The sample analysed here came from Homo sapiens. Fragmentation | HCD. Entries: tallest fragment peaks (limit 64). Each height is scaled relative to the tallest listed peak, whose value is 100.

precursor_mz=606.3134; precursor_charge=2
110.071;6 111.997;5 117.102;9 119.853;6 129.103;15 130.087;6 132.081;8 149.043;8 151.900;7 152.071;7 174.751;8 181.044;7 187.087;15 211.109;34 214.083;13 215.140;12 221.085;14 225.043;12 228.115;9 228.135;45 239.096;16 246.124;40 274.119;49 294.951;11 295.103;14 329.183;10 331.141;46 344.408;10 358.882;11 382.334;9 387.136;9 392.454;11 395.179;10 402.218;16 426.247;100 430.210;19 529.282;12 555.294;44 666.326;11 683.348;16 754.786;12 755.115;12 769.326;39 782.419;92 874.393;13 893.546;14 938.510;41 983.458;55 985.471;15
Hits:
1. SWGVVQEPPGR (0.99)
Mods: none | Molecular formula: C54H82N16O16 | Theoretical neutral mass: 1210.6095 Da | Error: +2.3 ppm | Protein: Transducin-like enhancer protein 6 (TLE6, Q9H808) | Protein positions: 229-239 | Precursor neutral mass: 1210.612 Da | Order taken from the database: S1-W2, P8-R11
Assigned peaks:
228.135,int VQ
246.124,a2
274.119,b2
331.141,b3
402.218,a4
426.247,y4
430.210,b4
529.282,b5
555.294,y5
666.326,y6-NH3
683.348,y6
782.419,y7
938.510,y9